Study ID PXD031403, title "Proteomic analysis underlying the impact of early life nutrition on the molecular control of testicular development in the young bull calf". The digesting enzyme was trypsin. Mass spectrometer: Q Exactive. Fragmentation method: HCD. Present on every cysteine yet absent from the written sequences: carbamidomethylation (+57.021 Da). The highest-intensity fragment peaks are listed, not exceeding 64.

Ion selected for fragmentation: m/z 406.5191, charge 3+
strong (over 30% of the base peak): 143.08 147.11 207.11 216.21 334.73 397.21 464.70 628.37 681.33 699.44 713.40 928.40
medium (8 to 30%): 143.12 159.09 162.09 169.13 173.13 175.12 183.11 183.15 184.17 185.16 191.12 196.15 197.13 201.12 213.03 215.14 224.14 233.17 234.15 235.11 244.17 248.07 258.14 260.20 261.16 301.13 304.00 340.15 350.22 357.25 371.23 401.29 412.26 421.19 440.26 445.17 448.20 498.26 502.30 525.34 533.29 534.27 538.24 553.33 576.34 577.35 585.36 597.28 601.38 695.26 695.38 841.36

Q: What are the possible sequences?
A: AAFSCFHYSK, 99%

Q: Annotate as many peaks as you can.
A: 143.08 b2; 147.11 y1; 234.15 y2; 397.21 y3; 421.19 y6 2+; 445.17 CFH internal; 448.20 FHY internal; 464.70 y7 2+; 534.27 y4; 538.24 y8 2+; 681.33 y5; 841.36 y6; 928.40 y7

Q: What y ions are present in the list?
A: y1, y2, y3, y4, y5, y6, y7 and y8.

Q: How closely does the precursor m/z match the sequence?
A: +1.6 ppm, based on a calculated m/z of 406.5185.

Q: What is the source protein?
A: Mitochondrial intermembrane space import and assembly protein 40 (CHCHD4, Q2KHZ4), residues 70 to 79.

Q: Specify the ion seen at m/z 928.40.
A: m/z 928.40 represents y7, namely the last 7 residues (SCFHYSK), charge 1+.